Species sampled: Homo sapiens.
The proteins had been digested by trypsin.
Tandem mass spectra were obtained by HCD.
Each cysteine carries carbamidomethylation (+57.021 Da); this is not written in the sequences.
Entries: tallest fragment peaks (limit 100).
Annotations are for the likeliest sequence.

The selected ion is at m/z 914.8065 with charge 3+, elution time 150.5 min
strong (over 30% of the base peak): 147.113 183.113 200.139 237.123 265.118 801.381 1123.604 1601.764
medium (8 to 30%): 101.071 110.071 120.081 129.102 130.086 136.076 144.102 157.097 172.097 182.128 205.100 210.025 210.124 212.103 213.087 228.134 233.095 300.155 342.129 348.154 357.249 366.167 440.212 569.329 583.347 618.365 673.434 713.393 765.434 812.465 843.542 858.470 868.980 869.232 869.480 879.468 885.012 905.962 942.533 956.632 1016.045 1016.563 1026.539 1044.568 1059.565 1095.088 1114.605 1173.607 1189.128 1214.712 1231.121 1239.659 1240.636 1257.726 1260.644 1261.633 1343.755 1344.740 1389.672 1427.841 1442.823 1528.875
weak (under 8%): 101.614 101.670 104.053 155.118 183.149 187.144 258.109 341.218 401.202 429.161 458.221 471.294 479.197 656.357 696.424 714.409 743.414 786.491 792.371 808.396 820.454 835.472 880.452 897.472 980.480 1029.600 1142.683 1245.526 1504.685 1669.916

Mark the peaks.
147.113 → y1
673.434 → y6
843.542 → y8
956.632 → y9
1214.712 → y11
1343.755 → y12
1442.823 → y13
835.472 → y15++
885.012 → y16++
942.533 → y17++
1044.568 → y19++
1095.088 → y20++
1123.604 → y21++
1189.128 → y22++
1239.659 → y23++
265.118 → b2
366.167 → b3
129.102 → y1-H2O
130.086 → y1-NH3
713.393 → y13-NH3++
1114.605 → y21-H2O++
1231.121 → y23-NH3++
348.154 → b3-H2O
479.197 → b4-H2O
237.123 → a2
300.155 → internal ELG
104.053 → Imm-M
120.081 → Imm-F
136.076 → Imm-Y

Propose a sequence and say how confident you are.
  TYTMGTGFDVNIVEEELGIISRAVK | 99%
Probably co-isolated: QVPNESFFNFFNPLK (2+, m/z 914.46): b2 228.134, y3 357.249, y4 471.294, y5 618.365, y6 765.434, y7 879.468, y8 1026.539, y9 1173.607, y10 1260.644